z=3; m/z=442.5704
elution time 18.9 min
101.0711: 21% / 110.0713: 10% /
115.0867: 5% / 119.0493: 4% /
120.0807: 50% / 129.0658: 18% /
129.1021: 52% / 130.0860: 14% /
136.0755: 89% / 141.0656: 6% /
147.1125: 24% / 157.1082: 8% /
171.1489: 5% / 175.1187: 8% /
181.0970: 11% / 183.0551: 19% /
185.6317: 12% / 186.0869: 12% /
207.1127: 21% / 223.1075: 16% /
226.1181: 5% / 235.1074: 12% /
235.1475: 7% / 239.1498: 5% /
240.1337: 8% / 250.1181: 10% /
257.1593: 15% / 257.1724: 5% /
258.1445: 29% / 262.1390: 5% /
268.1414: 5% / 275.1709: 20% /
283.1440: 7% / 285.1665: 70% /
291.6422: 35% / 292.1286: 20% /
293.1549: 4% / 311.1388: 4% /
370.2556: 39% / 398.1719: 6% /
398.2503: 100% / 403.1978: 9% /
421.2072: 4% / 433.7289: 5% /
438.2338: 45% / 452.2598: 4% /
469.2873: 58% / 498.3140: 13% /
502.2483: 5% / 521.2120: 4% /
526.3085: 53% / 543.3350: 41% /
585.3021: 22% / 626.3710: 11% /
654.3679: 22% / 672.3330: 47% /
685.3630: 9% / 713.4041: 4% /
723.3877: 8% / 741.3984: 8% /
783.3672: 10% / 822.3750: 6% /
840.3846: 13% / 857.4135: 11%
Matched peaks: imm Q = 101.0711, imm F = 120.0807, internal AG = 129.0658, y1-H2O+ = 129.1021, y1-NH3+ = 130.0860, imm Y = 136.0755, y1+ = 147.1125, internal GQ = 186.0869, internal SF-CO = 207.1127, internal SF = 235.1074, b4++ = 235.1475, y2-H2O+ = 257.1593, a2+ = 257.1724, y2-NH3+ = 258.1445, b2-NH3+ = 268.1414, y2+ = 275.1709, internal FY-CO = 283.1440, b2+ = 285.1665, internal YQ = 292.1286, y4++ = 293.1549, internal FY = 311.1388, a3+ = 370.2556, internal SFY = 398.1719, b3+ = 398.2503, y3-NH3+ = 421.2072, y3+ = 438.2338, b4-NH3+ = 452.2598, b4+ = 469.2873, a5+ = 498.3140, b5+ = 526.3085, y4+ = 585.3021, a6+ = 626.3710, b6+ = 654.3679, y5+ = 672.3330, a7+ = 713.4041, b7-H2O+ = 723.3877, b7+ = 741.3984, y6-NH3+ = 783.3672, y7-NH3+ = 840.3846, y7+ = 857.4135
Rank 1: RQLAGQSFYQK
Confidence: 99%
Modified residues: none; Molecular formula: C59H92N18O17; Explained intensity: 80%; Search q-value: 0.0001; Protein match: Filamin-binding LIM protein 1 (FBLIM1, Q8WUP2); Residues: 216-226; Order not shown by the fragments: R1-Q2

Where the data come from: Source species: Homo sapiens. The sample: material: right atrium biopsy; clinical group: mitral valve regurgitation; fraction: 3. Protease: trypsin. The instrument in this experiment was Q Exactive; ions were fragmented by HCD.